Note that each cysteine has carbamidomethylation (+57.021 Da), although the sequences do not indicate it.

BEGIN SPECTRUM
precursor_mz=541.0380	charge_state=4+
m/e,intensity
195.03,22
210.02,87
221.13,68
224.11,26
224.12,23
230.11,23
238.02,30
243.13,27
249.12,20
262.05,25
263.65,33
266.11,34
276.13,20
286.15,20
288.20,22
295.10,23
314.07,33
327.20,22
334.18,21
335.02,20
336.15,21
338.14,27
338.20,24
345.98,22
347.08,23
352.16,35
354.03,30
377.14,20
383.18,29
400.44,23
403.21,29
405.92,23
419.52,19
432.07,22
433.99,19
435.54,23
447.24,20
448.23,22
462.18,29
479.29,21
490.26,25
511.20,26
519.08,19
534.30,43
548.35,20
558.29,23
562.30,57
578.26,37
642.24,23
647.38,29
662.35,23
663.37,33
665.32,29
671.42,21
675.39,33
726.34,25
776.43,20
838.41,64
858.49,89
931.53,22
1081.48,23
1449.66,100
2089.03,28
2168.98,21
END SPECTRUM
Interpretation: REYLLEELGEAPVDLMRK
Est. probability: 0.90
Close rivals: none in contention
Calculated mass: 2160.1249 Da | Bond coverage: 6 of 17 | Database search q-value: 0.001 | Protein match: D-lactate dehydrogenase [cytochrome] 1, mitochondrial (DLD1, P32891) | Protein's organism: Saccharomyces cerevisiae | Neutral mass: 2160.123 Da | Residues whose order the peaks leave open: R1-E2, Y3-L4, E6-L8, G9-A11, P12-V13, D14-K18
Fragment assignments:
y5: 662.35
y7: 858.49
y10++: 558.29
b2: 286.15
b4: 562.30
b5: 675.39
b5++: 338.20

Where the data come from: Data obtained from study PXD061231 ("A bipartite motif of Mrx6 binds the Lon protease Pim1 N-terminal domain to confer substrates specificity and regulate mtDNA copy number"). The sample was taken from Saccharomyces cerevisiae. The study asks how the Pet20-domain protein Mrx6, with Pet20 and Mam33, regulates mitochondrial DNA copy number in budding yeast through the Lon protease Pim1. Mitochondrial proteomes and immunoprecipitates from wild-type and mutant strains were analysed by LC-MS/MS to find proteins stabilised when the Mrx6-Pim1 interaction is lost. Sample conditions: material: mitochondria. Proteins were proteolysed with trypsin. The mass spectrometer was impact II. Note that fragments of known charge are reported as if singly charged.